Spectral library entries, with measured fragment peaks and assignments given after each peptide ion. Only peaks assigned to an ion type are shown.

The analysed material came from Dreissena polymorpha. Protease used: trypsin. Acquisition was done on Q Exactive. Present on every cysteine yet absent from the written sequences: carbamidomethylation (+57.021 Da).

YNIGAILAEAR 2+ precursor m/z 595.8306
add_peak(84.045, 5) <imm. E-18>
add_peak(86.097, 39) <imm. L/I>
add_peak(101.071, 4) <int. GA-28>
add_peak(102.055, 4) <imm. E>
add_peak(129.065, 2) <int. GA>
add_peak(136.076, 100) <imm. Y>
add_peak(143.118, 2) <int. IG-28>
add_peak(157.133, 4) <int. AI-28>
add_peak(158.092, 5) <y1-17>
add_peak(171.113, 6) <int. IG>
add_peak(175.119, 19) <y1>
add_peak(185.128, 5) <int. AI>
add_peak(200.139, 8) <int. NI-28>
add_peak(228.134, 6) <int. NI>
add_peak(229.129, 2) <y2-17>
add_peak(242.150, 9) <int. IGA>
add_peak(246.156, 25) <y2>
add_peak(250.118, 11) <a2>
add_peak(261.087, 17) <b2-17>
add_peak(278.113, 80) <b2>
add_peak(285.157, 2) <int. NIG>
add_peak(355.233, 2) <int. IGAI>
add_peak(358.174, 6) <y3-17>
add_peak(375.199, 4) <y3>
add_peak(429.208, 3) <y4-17>
add_peak(431.193, 3) <b4-17>
add_peak(446.237, 16) <y4>
add_peak(502.228, 2) <b5-17>
add_peak(559.319, 29) <y5>
add_peak(672.404, 25) <y6>
add_peak(743.440, 19) <y7>
add_peak(800.462, 94) <y8>
add_peak(913.546, 40) <y9>
add_peak(1027.590, 6) <y10>
Confidence: high, 99%